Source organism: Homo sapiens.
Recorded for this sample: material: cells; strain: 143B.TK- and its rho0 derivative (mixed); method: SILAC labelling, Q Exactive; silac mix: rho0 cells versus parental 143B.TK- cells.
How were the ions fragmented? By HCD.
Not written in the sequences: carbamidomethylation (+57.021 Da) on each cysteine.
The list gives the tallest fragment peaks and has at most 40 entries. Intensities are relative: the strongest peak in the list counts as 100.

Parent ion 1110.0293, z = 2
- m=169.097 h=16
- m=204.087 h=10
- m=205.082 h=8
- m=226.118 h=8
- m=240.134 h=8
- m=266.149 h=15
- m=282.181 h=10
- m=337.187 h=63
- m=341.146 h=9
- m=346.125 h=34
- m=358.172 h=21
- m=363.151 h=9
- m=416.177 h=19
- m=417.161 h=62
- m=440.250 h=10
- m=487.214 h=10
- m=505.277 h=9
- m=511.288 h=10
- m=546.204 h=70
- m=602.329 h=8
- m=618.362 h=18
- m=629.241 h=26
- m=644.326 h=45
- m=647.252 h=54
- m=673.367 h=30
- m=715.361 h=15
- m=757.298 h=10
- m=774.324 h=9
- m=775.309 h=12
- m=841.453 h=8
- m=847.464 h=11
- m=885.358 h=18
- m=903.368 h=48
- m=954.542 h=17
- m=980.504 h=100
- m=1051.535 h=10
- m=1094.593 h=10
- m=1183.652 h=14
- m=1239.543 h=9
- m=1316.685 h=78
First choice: [+42.0106]-SSEAETQQPPAAPPAAPALSAAD
Reliability: very high
Could also be: nothing close
PTMs: acetylation on the N-terminus; Formula: C94H147N25O37; Mass error: +2.3 ppm; Bond coverage: 12 of 22; From protein: Y-box-binding protein 1 (YBX1, P67809); Location: 2-24; Stretches of unproven order: S1-E3, P9-A11, P13-A15, P17-L19, S20-A21, A22-D23
Peak identities:
- m=169.097 h=16 PA internal
- m=204.087 h=10 n/a
- m=205.082 h=8 y2
- m=226.118 h=8 QP internal
- m=240.134 h=8 PAA internal
- m=266.149 h=15 PPA internal
- m=282.181 h=10 PAL internal
- m=337.187 h=63 PPAA internal
- m=341.146 h=9 n/a
- m=346.125 h=34 b3
- m=358.172 h=21 TQQ internal
- m=363.151 h=9 y4
- m=416.177 h=19 n/a
- m=417.161 h=62 b4
- m=440.250 h=10 PALSA internal
- m=487.214 h=10 ETQQ internal
- m=505.277 h=9 PAAPPA internal
- m=511.288 h=10 PALSAA internal
- m=546.204 h=70 b5
- m=602.329 h=8 n/a
- m=618.362 h=18 n/a
- m=629.241 h=26 b6-H2O
- m=644.326 h=45 y7
- m=647.252 h=54 b6
- m=673.367 h=30 n/a
- m=715.361 h=15 y8
- m=757.298 h=10 b7-H2O
- m=774.324 h=9 n/a
- m=775.309 h=12 b7
- m=841.453 h=8 n/a
- m=847.464 h=11 n/a
- m=885.358 h=18 b8-H2O
- m=903.368 h=48 b8
- m=954.542 h=17 n/a
- m=980.504 h=100 y11
- m=1051.535 h=10 y12
- m=1094.593 h=10 n/a
- m=1183.652 h=14 n/a
- m=1239.543 h=9 b12
- m=1316.685 h=78 y15